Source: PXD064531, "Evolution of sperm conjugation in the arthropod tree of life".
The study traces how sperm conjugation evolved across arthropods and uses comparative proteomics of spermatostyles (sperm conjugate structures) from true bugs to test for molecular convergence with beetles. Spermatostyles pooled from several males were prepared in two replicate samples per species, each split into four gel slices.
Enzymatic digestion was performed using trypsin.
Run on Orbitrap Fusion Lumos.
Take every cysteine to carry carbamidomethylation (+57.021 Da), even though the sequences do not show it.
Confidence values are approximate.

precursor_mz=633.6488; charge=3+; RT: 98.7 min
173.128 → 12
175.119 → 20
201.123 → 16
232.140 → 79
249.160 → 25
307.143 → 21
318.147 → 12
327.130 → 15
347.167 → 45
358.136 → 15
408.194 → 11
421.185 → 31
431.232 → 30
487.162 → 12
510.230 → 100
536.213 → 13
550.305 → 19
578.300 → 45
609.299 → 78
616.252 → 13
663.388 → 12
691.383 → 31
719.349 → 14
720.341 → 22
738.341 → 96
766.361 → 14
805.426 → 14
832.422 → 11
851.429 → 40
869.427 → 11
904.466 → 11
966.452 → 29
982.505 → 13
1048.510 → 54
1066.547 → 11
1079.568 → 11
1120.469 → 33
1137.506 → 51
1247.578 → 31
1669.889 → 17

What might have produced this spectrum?
LGIM(+15.99)FINQDLEVYN(+0.98)GR [99%]

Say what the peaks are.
[(175.12, "y1"), (232.14, "y2"), (318.15, "GIM(+15.99) internal"), (347.17, "y3"), (358.14, "NQD internal"), (408.19, "IM(+15.99)F internal"), (431.23, "b4"), (510.23, "y4"), (550.31, "a5"), (578.30, "b5"), (609.30, "y5"), (663.39, "a6"), (691.38, "b6"), (738.34, "y6"), (805.43, "b7"), (851.43, "y7"), (966.45, "y8"), (1048.51, "b9")]